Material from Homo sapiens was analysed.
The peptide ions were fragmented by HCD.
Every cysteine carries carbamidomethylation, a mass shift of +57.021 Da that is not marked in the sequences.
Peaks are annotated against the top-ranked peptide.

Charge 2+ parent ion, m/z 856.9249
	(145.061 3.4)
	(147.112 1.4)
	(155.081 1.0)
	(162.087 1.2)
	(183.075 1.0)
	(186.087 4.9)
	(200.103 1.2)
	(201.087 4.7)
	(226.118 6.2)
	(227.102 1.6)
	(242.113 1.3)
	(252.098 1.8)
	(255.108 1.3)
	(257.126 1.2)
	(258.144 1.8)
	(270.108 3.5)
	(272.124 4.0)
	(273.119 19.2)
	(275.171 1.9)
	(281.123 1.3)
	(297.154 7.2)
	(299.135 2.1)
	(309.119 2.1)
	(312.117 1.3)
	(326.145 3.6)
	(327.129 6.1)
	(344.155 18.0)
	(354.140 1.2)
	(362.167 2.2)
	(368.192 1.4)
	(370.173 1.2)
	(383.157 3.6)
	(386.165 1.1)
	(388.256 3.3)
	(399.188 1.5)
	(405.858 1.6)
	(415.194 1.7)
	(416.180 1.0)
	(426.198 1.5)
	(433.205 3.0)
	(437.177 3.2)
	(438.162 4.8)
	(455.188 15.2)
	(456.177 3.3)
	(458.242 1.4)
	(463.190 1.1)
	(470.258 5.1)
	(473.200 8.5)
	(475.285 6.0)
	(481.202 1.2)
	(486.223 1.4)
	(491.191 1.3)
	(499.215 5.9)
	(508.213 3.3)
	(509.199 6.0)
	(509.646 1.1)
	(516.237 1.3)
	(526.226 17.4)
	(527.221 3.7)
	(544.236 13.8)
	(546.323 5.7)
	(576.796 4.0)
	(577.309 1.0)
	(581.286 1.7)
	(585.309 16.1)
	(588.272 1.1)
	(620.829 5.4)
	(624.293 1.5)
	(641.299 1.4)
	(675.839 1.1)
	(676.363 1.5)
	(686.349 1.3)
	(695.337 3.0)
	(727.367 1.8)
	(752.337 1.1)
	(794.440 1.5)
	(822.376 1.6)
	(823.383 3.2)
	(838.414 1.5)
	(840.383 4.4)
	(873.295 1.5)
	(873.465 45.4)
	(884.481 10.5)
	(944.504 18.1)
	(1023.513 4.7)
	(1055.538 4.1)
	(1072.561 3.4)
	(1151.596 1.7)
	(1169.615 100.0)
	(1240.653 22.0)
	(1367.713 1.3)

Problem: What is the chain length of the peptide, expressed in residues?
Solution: Length: 17 residues.

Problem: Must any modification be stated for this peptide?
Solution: No, there is none to report.

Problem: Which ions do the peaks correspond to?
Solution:
- y1, 147.112
- y2, 275.171
- y3, 388.256
- y4, 475.285
- y5, 546.323
- y8, 873.465
- y9, 944.504
- y10, 1072.561
- y11, 1169.615
- y11^2, 585.309
- y12, 1240.653
- y12^2, 620.829
- b2, 201.087
- b5, 473.200
- b6, 544.236
- b9, 840.383
- y2-17, 258.144
- y10-17, 1055.538
- y11-18, 1151.596
- y11-17^2, 576.796
- b2-18, 183.075
- b3-18, 270.108
- b4-18, 327.129
- b5-18, 455.188
- b5-17, 456.177
- b6-18, 526.226
- b9-18, 822.376
- a6, 516.237
- internal-SG, 145.061
- internal-GQ, 186.087
- internal-QA, 200.103
- internal-PQ, 226.118
- internal-SGQ-18, 255.108
- internal-GQA, 257.126
- internal-SGQ, 273.119
- internal-QAP, 297.154
- internal-ASGQ, 344.155
- internal-APQA, 368.192
- internal-APTE, 399.188
- internal-PQAPTE, 624.293

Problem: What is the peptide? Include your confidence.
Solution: EASGQAPQAPTEASLQK
Chance of being right: 99%

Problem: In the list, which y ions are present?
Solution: y1, y2, y3, y4, y5, y8, y9, y10, y11 and y12.

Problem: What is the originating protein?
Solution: Beta-taxilin (TXLNB, Q8N3L3), residues 609 to 625.